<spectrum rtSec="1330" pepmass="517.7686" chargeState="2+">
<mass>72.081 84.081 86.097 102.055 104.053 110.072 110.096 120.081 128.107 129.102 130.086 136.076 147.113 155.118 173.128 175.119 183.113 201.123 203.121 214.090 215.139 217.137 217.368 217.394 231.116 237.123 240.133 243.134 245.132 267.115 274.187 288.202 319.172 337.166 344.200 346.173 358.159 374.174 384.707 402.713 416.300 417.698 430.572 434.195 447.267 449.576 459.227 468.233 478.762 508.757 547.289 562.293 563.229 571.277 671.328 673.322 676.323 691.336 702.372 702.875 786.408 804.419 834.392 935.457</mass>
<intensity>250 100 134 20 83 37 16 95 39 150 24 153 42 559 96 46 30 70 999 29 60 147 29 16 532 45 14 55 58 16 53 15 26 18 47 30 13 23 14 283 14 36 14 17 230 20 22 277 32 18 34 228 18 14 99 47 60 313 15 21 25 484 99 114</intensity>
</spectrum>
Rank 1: VMLEDGRSK (confident)
Chemical formula: C42H75N13O15S
Theoretical neutral mass: 1033.5226 Da
Error: +0.0 ppm
Intensity explained: 72%
Bonds covered: 6 of 8
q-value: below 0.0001
Source protein: Polyadenylate-binding protein (Pabpc4, Q6PHQ9)
Species: Mus musculus
Peak labels:
mz,ion
72.081,imm(V)
84.081,imm(K-NH3)
86.097,imm(L/I)
102.055,imm(E)
104.053,imm(M)
129.102,y(1)-H2O+
130.086,y(1)-NH3+
147.113,y(1)+
203.121,a(2)+
215.139,internal-LE-CO
217.137,internal-ML-CO
231.116,b(2)+
243.134,internal-LE
245.132,internal-ML
337.166,y(6)-H2O++
344.200,b(3)+
346.173,y(6)++
358.159,internal-LED
374.174,internal-MLE
402.713,y(7)++
447.267,y(4)+
459.227,y(8)-H2O++
468.233,y(8)++
508.757,prec-H2O++
562.293,y(5)+
673.322,y(6)-H2O+
691.336,y(6)+
786.408,y(7)-H2O+
804.419,y(7)+
935.457,y(8)+

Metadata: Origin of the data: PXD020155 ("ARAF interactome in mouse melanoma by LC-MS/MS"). This sample is of Mus musculus origin. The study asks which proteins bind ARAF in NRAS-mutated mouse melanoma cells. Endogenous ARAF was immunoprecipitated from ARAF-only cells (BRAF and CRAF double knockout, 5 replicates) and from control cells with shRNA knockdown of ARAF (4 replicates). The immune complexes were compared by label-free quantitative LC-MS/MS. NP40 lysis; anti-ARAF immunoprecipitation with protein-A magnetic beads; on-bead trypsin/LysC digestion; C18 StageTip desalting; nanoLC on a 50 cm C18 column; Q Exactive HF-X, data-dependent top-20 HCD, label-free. The sample: strain: NRAS-mutated mouse melanoma cells; material: cultured melanoma cells; medium: HAM F-12 with 10% fetal bovine serum; extract: anti-ARAF immunoprecipitation, on-bead tryptic digest. Enzyme: trypsin. Spectra were acquired by HCD fragmentation; the instrument was Q Exactive HF-X.